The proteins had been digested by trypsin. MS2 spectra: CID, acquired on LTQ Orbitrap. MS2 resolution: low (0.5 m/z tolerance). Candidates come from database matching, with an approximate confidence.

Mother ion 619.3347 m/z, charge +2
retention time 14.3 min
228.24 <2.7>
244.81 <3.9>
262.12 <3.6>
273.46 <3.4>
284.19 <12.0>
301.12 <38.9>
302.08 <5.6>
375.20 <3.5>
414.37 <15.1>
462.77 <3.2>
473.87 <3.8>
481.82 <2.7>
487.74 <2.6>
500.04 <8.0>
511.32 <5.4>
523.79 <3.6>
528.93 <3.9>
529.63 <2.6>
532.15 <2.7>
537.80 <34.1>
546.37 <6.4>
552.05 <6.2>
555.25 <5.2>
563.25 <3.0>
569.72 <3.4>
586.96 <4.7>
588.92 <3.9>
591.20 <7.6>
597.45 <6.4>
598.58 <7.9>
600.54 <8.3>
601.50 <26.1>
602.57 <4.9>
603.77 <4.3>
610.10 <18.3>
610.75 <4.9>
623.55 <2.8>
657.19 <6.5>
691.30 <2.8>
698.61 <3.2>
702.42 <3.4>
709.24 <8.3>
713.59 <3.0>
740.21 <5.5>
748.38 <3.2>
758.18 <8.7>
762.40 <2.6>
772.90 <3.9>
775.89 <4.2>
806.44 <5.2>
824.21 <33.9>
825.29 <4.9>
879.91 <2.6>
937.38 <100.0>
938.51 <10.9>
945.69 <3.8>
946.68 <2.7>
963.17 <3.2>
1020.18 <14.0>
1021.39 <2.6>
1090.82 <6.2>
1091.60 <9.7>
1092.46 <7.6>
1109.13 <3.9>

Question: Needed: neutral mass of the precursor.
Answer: 1236.655 Da = 2 × (m/z − 1.00728).

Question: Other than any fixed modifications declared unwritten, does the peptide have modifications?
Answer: None to report.

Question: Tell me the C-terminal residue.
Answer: It is lysine (K).

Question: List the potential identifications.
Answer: YHIDKTYVAK
Certainty: secure
Other contenders: none found

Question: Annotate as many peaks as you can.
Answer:
ion	m/z
b2	301.12
b3	414.37
y9++	537.80
y5-H2O	563.25
parent-H2O++	610.10
b5	657.19
y6-H2O	691.30
y6	709.24
b6-H2O	740.21
b6	758.18
y7-H2O	806.44
y7	824.21
y7 iso1	825.29
y8	937.38
y8 iso1	938.51
b8	1020.18
b9	1091.60
b9 iso1	1092.46

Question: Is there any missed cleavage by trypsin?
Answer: 1 skipped, after K5.

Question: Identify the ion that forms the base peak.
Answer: m/z 937.38 is y8: the last 8 residues (IDKTYVAK), charge 1+.